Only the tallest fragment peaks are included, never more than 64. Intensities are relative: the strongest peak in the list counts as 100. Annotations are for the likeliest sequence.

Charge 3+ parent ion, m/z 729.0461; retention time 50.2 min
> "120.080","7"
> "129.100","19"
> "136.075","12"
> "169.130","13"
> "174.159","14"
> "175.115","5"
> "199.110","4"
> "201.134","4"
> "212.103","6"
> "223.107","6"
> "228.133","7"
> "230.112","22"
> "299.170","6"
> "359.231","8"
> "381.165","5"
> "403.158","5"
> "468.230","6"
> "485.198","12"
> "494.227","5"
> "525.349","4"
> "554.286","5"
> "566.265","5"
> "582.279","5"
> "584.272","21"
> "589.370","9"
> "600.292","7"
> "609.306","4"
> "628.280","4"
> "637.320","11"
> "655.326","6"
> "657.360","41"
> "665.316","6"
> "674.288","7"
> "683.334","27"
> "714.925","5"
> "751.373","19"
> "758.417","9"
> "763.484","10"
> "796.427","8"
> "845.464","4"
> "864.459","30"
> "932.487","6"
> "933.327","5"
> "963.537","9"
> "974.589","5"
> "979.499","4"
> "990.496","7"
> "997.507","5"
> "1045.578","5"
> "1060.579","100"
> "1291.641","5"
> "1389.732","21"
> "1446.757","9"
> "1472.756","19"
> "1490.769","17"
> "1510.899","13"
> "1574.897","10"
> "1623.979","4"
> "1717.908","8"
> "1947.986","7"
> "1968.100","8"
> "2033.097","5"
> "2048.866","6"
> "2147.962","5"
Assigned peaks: 637.320 [y5], 751.373 [y6 +N], 864.459 [y7 +L], 963.537 [y8 +V], 1060.579 [y9 +P], 1389.732 [y12 +NSQ], 212.103 [b2 +PN], 485.198 [b5 +SAD], 584.272 [b6 +V], 683.334 [b7 +V], 796.427 [b8 +L], 997.507 [b10 +NS], 566.265 [b6-H2O], 665.316 [b7-H2O], 979.499 [b10-H2O], 228.133 [internal-LN], 136.075 [Y immonium]
Matches:
- PNSADVVLNSQPVLNYDALR (99%)
Modified residues: none
Chemical formula: C95H153N27O32
Theoretical neutral mass: 2184.1175 Da
Mass error: -0.5 ppm
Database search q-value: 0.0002
Neutral mass: 2184.116 Da
Peptide ends: one end was not made by the enzyme
Residues the ladder does not order: P1-N2, S3-D5, N9-S10, Y16-R20

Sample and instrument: Peptides were produced with trypsin as the protease.